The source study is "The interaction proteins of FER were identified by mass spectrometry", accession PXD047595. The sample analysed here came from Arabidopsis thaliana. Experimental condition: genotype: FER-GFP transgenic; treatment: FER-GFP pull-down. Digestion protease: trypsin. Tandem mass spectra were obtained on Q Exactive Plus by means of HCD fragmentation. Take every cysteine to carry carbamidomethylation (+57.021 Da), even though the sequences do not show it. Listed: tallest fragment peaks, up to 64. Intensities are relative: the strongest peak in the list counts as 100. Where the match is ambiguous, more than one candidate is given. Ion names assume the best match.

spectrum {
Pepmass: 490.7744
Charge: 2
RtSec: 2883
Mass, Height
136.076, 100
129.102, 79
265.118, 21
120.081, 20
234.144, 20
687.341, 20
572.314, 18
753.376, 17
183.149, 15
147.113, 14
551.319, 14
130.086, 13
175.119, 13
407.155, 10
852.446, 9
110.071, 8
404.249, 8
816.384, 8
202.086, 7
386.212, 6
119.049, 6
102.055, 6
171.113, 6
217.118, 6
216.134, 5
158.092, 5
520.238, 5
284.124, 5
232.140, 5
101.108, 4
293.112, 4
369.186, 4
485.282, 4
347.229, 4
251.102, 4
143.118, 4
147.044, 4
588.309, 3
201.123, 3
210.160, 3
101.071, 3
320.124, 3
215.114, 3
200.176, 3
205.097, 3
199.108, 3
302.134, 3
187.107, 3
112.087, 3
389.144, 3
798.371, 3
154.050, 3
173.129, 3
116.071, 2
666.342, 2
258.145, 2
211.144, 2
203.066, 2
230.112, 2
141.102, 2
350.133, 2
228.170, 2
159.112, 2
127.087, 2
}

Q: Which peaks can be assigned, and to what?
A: 147.11: y1, 234.14: y2, 347.23: y3, 404.25: y4, 551.32: y5, 666.34: y6, 753.38: y7, 852.45: y8, 228.17: b2, 129.10: y1-H2O, 130.09: y1-NH3, 216.13: y2-H2O, 217.12: y2-NH3, 210.16: b2-H2O, 211.14: b2-NH3, 101.11: a1, 200.18: a2, 258.15: GLS internal, 284.12: VSD-H2O internal, 302.13: VSD internal, 320.12: DFG internal, 350.13: SDF internal, 407.16: SDFG internal, 120.08: immonium F

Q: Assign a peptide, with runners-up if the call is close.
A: KVSDFGLSK 0.99